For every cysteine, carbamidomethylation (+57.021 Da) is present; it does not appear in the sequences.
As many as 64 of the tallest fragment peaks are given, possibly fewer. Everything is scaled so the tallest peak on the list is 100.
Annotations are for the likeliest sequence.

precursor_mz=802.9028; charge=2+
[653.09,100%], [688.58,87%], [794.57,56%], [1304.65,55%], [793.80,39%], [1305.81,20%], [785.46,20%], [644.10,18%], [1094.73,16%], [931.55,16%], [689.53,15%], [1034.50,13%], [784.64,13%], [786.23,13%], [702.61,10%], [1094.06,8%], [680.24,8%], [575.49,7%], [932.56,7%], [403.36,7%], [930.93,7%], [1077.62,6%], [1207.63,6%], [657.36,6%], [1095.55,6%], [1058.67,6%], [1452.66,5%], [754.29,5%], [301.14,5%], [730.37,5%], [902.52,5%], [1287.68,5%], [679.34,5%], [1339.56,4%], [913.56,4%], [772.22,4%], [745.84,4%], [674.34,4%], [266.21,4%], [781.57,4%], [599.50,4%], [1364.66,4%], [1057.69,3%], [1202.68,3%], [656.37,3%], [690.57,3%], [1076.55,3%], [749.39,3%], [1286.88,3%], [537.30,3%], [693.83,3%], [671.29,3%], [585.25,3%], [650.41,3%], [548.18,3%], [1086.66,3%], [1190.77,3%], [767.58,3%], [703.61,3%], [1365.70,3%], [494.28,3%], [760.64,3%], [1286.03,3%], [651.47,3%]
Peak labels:
266.21  y2 +LK(+6)
403.36  y3 +H
575.49  y5 +GD
931.55  y8 +EIN
1094.73  y9 +Y
1207.63  y10 +L
1304.65  y11 +P
653.09  y11^2
688.58  y12^2 +A
301.14  b3 +NDA
674.34  b6 +PLY
1202.68  b11
1339.56  b12 +H
1452.66  b13 +L
784.64  y7-H2O
913.56  y8-H2O
1076.55  y9-H2O
1077.62  y9-NH3
1190.77  y10-NH3
1286.88  y11-H2O
1287.68  y11-NH3
644.10  y11-H2O^2
494.28  b5-NH3
656.37  b6-H2O
657.36  b6-NH3
785.46  b7-H2O or y7-NH3
793.80  precursor-H2O^2
932.56  y8 13C
1095.55  y9 13C
1305.81  y11 13C
Best hit: NDAPLYEINGDHLK(+6)
Estimated probability: 99%
Monoisotopic mass: 1603.7938 Da | Error: -1.7 ppm | Explained intensity: 68% | Bond coverage: 9 of 13 | From protein: Glypican-4 (Gpc4, P51655) | Location: 45-58 | Species: Mus musculus | Neutral mass: 1603.791 Da

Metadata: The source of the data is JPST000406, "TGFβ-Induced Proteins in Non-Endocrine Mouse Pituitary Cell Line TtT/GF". Source organism: Mus musculus. Sample conditions: strain: TtT/GF; material: cultured cells; silac mix: vehicle (light) and SB431542 TGFβ receptor I inhibitor (heavy); fraction: fraction 3. Protease: trypsin. MS/MS acquired on LTQ Orbitrap. Fragments were measured at unit resolution, so match them within 0.5 m/z.